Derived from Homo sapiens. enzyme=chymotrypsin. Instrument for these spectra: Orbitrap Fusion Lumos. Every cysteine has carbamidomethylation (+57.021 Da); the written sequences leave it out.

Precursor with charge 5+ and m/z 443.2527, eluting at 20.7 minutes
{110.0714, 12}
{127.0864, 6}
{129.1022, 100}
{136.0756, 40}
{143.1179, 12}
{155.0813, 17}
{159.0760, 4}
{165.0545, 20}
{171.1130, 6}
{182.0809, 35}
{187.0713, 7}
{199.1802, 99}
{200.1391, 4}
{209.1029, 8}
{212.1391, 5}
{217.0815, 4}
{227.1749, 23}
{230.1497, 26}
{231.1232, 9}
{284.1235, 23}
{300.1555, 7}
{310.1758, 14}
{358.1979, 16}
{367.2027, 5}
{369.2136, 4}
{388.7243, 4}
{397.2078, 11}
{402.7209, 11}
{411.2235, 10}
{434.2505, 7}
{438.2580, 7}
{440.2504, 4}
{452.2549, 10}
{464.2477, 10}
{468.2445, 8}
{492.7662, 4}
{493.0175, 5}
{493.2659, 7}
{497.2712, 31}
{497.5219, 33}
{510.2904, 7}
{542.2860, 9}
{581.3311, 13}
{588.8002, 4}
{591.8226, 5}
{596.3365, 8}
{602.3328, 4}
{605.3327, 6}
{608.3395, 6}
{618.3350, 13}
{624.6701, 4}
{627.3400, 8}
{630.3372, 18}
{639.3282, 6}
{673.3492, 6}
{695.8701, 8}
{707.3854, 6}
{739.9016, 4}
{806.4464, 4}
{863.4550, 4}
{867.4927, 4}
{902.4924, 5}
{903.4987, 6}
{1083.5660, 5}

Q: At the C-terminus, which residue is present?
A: Tyrosine, i.e. Y.

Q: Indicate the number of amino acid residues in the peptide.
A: Length: 21 residues.

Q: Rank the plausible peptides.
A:
1. LLPGELAKHAVSEGTKAVTKY (0.99)

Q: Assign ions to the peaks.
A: y1 = 182.0809 | y2 = 310.1758 | y3 = 411.2235 | y5 = 581.3311 | y8 = 867.4927 | y8(2+) = 434.2505 | y10 = 1083.5660 | y10(2+) = 542.2860 | y11(2+) = 591.8226 | y12(2+) = 627.3400 | y13(2+) = 695.8701 | y13(3+) = 464.2477 | y18(3+) = 630.3372 | b2 = 227.1749 | b5 = 510.2904 | y4-NH3 = 493.2659 | y12-H2O(2+) = 618.3350 | a2 = 199.1802 | int PG-CO = 127.0864 | int AV-CO = 143.1179 | int PG = 155.0813 | int GT = 159.0760 | int AV = 171.1130 | int GE = 187.0713 | int AK = 200.1391 | int HA = 209.1029 | int TK-H2O = 212.1391 | int SE = 217.0815 | int TK = 230.1497 | int PGE = 284.1235 | int GEL = 300.1555 | int LPGE = 397.2078 | int PGELA = 468.2445 | int PGELAK = 596.3365 | immonium H = 110.0714 | immonium Y = 136.0756